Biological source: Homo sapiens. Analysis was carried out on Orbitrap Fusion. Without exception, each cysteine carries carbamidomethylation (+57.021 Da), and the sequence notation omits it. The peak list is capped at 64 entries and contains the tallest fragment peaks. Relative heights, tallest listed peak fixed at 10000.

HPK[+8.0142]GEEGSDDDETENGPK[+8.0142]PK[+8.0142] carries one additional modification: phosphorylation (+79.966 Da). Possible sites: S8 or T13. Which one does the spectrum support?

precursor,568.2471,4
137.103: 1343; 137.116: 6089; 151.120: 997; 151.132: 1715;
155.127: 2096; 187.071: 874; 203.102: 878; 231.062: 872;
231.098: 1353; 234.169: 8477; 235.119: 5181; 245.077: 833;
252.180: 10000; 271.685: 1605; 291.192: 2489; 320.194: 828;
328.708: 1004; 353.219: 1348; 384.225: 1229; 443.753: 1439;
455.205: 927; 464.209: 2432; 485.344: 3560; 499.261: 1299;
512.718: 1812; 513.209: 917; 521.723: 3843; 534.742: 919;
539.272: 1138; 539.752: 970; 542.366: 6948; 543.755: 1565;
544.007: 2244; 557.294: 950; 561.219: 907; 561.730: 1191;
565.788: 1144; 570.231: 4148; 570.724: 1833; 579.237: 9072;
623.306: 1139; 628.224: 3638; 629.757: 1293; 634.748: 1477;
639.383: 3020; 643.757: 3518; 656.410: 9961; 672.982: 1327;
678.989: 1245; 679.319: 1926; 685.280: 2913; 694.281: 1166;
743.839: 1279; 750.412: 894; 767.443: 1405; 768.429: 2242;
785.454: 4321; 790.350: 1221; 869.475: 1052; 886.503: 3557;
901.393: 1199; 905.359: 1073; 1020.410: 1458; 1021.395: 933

The site is S8, and the peptide is written HPK[+8.0142]GEEGS[+79.9663]DDDETENGPK[+8.0142]PK[+8.0142]. S8, not T13, is consistent with y8(2+) at 443.753, y10(2+) at 565.788 and y8 at 886.503.

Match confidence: confident, 99%
Assigned peaks: [(137.116, "y1-18"), (155.127, "y1"), (187.071, "internal GE"), (203.102, "internal ET-28"), (231.062, "internal DD"), (231.098, "internal ET"), (234.169, "y2-18"), (235.119, "b2"), (245.077, "internal DE"), (252.180, "y2"), (271.685, "y5(2+)"), (291.192, "internal PK[+8.0142]G"), (320.194, "y6-17(2+)"), (328.708, "y6(2+)"), (353.219, "b3-18"), (384.225, "y7-18(2+)"), (443.753, "y8(2+)"), (464.209, "b9-98(2+)"), (485.344, "y4"), (521.723, "b10-98(2+)"), (542.366, "y5"), (543.755, "p-98(4+)"), (544.007, "p-98(4+) isotope"), (557.294, "b5"), (565.788, "y10(2+)"), (579.237, "b11-98(2+)"), (623.306, "y11(2+)"), (628.224, "b11(2+)"), (639.383, "y6-17"), (643.757, "b12-98(2+)"), (656.410, "y6"), (694.281, "b13-98(2+)"), (743.839, "y14-98(2+)"), (767.443, "y7-18"), (768.429, "y7-17"), (785.454, "y7"), (869.475, "y8-17"), (886.503, "y8"), (901.393, "y17-98(2+)")]